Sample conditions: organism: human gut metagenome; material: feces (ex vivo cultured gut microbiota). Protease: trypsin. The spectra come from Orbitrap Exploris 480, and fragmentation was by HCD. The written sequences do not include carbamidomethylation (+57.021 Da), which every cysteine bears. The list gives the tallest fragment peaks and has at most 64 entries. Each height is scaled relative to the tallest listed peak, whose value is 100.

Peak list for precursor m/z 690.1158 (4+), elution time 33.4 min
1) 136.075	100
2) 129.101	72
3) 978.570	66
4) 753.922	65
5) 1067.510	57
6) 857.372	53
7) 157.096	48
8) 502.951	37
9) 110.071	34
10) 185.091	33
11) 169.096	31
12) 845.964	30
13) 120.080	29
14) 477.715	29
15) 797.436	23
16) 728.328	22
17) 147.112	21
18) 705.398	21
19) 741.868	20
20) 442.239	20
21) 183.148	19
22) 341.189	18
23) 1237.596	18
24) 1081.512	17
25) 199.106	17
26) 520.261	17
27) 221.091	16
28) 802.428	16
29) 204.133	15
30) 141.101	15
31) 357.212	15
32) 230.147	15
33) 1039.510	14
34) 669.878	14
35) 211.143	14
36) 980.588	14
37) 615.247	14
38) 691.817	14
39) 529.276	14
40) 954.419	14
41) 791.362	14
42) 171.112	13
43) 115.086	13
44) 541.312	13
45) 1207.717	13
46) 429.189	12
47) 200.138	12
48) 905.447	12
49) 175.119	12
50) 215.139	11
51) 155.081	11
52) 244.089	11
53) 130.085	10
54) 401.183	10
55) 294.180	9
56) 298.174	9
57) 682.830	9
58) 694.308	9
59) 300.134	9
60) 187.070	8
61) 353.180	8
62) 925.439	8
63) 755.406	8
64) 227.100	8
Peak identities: 110.071 immonium H, 129.101 y1-H2O, 130.085 y1-NH3, 136.075 immonium Y, 141.101 internal PA-CO, 147.112 y1, 157.096 internal PS-CO, 169.096 internal PA, 183.148 internal PL-CO, 185.091 internal PS, 187.070 internal GE, 199.106 internal EP-CO, 204.133 y2, 211.143 internal PL, 221.091 b2, 227.100 internal EP, 230.147 internal TK, 244.089 internal GEG, 298.174 internal LPS, 300.134 internal PAM, 341.189 y3, 353.180 internal PSPA, 401.183 internal PAMT, 429.189 b8^2+, 442.239 y4, 477.715 b9^2+, 502.951 y14^3+, 529.276 internal PAMTK, 541.312 y5, 615.247 b6, 669.878 y12^2+, 705.398 y13^2+, 728.328 b7, 753.922 y14^2+, 797.436 y15^2+, 845.964 y16^2+, 857.372 b8, 954.419 b9, 978.570 y9, 1039.510 a10, 1067.510 b10, 1207.717 y11
Likeliest peptide: YGEGAHIEPLPSPAMTKPNLLVTHGK (99%)
Modifications: none | Formula: C124H197N33O36S | Calculated mass: 2756.4320 Da | Precursor mass error: +0.8 ppm | Bonds covered: 17 of 25 | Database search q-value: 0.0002 | Order not shown by the fragments: Y1-G2, E3-H6, T16-K17, P18-L21